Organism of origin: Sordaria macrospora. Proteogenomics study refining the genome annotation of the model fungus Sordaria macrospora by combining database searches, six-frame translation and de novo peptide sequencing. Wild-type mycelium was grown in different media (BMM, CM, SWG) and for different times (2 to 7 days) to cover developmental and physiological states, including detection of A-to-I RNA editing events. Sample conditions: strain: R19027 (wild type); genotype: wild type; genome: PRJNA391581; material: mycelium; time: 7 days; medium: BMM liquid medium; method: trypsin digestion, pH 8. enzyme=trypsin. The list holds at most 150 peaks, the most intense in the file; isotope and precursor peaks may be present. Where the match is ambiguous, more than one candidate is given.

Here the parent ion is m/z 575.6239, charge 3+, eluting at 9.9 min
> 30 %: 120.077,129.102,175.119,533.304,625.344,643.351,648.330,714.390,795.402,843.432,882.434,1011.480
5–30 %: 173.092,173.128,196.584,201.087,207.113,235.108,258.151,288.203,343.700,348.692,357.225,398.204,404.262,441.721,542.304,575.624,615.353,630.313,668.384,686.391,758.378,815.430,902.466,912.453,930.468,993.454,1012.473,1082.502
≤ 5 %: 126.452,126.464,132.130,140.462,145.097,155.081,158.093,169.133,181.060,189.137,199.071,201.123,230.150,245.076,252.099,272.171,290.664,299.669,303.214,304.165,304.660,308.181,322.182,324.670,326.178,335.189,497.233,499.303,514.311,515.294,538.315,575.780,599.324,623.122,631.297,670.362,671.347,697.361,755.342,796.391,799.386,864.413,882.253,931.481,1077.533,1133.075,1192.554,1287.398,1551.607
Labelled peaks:
mz,ion
175.119,y1
303.214,y2
404.262,y3
533.304,y4
648.330,y5
324.670,y5^2+
795.402,y6
398.204,y6^2+
882.434,y7
441.721,y7^2+
1011.480,y8
1082.502,y9
201.123,b2
357.225,b3
542.304,b5
643.351,b6
322.182,b6^2+
714.390,b7
843.432,b8
930.468,b9
1077.533,b10
1192.554,b11
158.093,y1-NH3
515.294,y4-H2O
258.151,y4-H2O^2+
630.313,y5-H2O
631.297,y5-NH3
864.413,y7-H2O
993.454,y8-H2O
497.233,y8-H2O^2+
625.344,b6-H2O
697.361,b7-NH3
348.692,b7-H2O^2+
912.453,b9-H2O
173.128,a2
514.311,a5
615.353,a6
686.391,a7
902.466,a9
575.624,prec^3+
145.097,int(TA-CO)
155.081,int(TA-H2O)
173.092,int(TA)
201.087,int(AE)
207.113,int(SF-CO)
230.150,int(TK)
235.108,int(SF)
245.076,int(DE)
Shortlist:
1. SLRGQTAESFDETKR [0.99]
PTMs: none; Theoretical neutral mass: 1723.8489 Da; Mass error: +0.5 ppm; Intensity explained: 79%; Backbone bonds with an ion: 12 of 14; Protein match: Translation initiation factor eIF2B subunit alpha (SMACR_01798, A0A8S9A2V9); Order not fixed by the main ion series: S1-L2, G4-Q5